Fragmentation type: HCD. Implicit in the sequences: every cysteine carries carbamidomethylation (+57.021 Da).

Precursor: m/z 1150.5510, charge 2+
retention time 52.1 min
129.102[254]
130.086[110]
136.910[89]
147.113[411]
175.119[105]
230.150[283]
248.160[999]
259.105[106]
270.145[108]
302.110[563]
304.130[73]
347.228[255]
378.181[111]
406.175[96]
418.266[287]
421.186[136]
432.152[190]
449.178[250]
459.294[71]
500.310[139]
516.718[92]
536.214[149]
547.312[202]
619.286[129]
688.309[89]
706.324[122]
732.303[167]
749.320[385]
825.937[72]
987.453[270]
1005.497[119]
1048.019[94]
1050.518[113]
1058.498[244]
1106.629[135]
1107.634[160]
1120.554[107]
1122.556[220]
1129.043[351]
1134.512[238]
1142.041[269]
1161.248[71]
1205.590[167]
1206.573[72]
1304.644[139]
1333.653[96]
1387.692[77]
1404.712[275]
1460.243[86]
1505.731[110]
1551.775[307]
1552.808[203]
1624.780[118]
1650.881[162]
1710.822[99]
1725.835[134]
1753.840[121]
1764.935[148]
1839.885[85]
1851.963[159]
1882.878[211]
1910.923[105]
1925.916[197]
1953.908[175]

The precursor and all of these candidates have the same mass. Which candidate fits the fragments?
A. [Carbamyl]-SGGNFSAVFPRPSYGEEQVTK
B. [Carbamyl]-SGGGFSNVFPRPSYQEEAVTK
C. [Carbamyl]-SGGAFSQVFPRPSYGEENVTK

B, which is [Carbamyl]-SGGGFSNVFPRPSYQEEAVTK. Count of matched b and y ions: 4 for A, 16 for B and 4 for C.

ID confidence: 99%
Fragment matches:
ion	m/z
y1-H2O	129.102
y1-NH3	130.086
y1	147.113
y2-H2O	230.150
y2	248.160
b4	302.110
y3	347.228
internal-GFSN	406.175
y4	418.266
a5	421.186
b5	449.178
b6	536.214
y5	547.312
b8-NH3	732.303
b8	749.320
y14 2+	825.937
y19-H2O 2+	1048.019
y10-NH3	1134.512
precursor-NH3 2+	1142.041
b13	1333.653
y12-NH3	1387.692
y12	1404.712
y13	1551.775
b15	1624.780
y14	1650.881
b18	1953.908